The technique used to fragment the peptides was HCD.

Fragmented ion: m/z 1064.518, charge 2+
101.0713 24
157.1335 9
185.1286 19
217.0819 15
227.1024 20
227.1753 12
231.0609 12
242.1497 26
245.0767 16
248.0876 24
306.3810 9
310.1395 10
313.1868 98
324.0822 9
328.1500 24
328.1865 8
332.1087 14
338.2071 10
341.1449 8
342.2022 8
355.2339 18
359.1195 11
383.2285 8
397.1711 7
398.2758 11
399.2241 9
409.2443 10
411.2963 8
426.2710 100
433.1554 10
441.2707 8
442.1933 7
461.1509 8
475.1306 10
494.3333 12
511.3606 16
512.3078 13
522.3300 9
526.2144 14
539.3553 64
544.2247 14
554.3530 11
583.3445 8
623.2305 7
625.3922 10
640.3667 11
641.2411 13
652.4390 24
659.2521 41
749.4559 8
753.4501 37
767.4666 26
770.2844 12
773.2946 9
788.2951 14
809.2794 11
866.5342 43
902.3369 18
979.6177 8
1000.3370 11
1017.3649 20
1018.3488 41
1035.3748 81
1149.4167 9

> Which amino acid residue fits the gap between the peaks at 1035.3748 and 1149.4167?
A gap of 114.0419 fits asparagine (N), residue mass 114.0429.

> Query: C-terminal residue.
Aspartate, written D.

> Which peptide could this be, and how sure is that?
ALQLILDVLNPETSEDEND (99%)

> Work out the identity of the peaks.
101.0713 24 immonium Q
157.1335 9 a2
185.1286 19 b2
217.0819 15 SE internal
227.1024 20 PE internal
227.1753 12 LI internal
231.0609 12 y2-NH3
242.1497 26 LQ internal
245.0767 16 ED internal
248.0876 24 y2
306.3810 9 ?
310.1395 10 PET-H2O internal
313.1868 98 b3
324.0822 9 ?
328.1500 24 PET internal
328.1865 8 LDV internal
332.1087 14 SED internal
338.2071 10 ?
341.1449 8 NPE internal
342.2022 8 ILD internal
355.2339 18 LQL internal
359.1195 11 y3-H2O
383.2285 8 ?
397.1711 7 ?
398.2758 11 a4
399.2241 9 ?
409.2443 10 b4-NH3
411.2963 8 ?
426.2710 100 b4
433.1554 10 TSED internal
441.2707 8 ILDV internal
442.1933 7 NPET internal
461.1509 8 SEDE internal
475.1306 10 y4-NH3
494.3333 12 ?
511.3606 16 a5
512.3078 13 ?
522.3300 9 b5-NH3
526.2144 14 ?
539.3553 64 b5
544.2247 14 PETSE internal
554.3530 11 ?
583.3445 8 ?
623.2305 7 ?
625.3922 10 ?
640.3667 11 ?
641.2411 13 ?
652.4390 24 b6
659.2521 41 PETSED internal
749.4559 8 b7-H2O
753.4501 37 ?
767.4666 26 b7
770.2844 12 ?
773.2946 9 ?
788.2951 14 ?
809.2794 11 y7
866.5342 43 b8
902.3369 18 ?
979.6177 8 b9
1000.3370 11 ?
1017.3649 20 y9-H2O
1018.3488 41 y9-NH3
1035.3748 81 y9
1149.4167 9 y10

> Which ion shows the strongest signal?
The peak at m/z 426.2710 belongs to b4, i.e. the first 4 residues (ALQL), charge 1+.